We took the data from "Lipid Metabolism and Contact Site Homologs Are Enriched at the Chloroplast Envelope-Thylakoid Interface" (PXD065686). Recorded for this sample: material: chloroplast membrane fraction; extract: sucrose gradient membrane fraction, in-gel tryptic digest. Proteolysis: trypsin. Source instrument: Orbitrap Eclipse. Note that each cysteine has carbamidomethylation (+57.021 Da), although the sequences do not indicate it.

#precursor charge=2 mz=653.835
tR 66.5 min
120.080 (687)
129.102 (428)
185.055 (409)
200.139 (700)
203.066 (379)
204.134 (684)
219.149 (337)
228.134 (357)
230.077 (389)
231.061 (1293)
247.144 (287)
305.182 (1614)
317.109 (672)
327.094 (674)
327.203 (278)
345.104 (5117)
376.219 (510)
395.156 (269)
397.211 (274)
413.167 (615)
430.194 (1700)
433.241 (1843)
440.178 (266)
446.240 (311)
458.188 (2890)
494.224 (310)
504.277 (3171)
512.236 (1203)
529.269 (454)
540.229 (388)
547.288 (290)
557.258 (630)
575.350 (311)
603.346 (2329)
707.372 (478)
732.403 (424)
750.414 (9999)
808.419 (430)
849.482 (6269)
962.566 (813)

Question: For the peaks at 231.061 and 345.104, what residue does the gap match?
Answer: It works out to 114.043, which fits asparagine (N) (residue mass 114.043).

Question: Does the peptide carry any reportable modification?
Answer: Modifications to report: none.

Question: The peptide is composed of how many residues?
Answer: Length: 13 residues.

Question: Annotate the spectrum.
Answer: 204.13 [y2 +GK]; 305.18 [y3 +T]; 376.22 [y4 +A]; 433.24 [y5 +G]; 504.28 [y6 +A]; 603.35 [y7 +V]; 750.41 [y8 +F]; 849.48 [y9 +V]; 962.57 [y10 +L]; 231.06 [b2 +DD]; 345.10 [b3 +N]; 458.19 [b4 +L]; 557.26 [b5 +V]; 129.10 [y1-H2O]; 732.40 [y8-H2O]; 327.09 [b3-H2O]; 440.18 [b4-H2O]; 540.23 [b5-NH3]; 203.07 [a2]; 317.11 [a3]; 430.19 [a4]; 200.14 [int. NL-CO]; 219.15 [int. VF-CO]; 228.13 [int. NL]; 230.08 [int. DN]; 247.14 [int. VF]; 327.20 [int. NLV]; 120.08 [imm(F)]

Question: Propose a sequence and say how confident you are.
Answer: DDNLVFVAGATGK (confident, 99%)

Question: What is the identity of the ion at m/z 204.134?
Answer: The peak at m/z 204.134 is the ion y2, which here means the last 2 residues (GK), charge 1+.

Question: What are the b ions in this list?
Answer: b2, b3, b4 and b5.

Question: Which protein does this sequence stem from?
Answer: Protein TIC 62, chloroplastic (TIC62, Q8SKU2, Pisum sativum), residues 87 to 99 (shared; other genes: 1).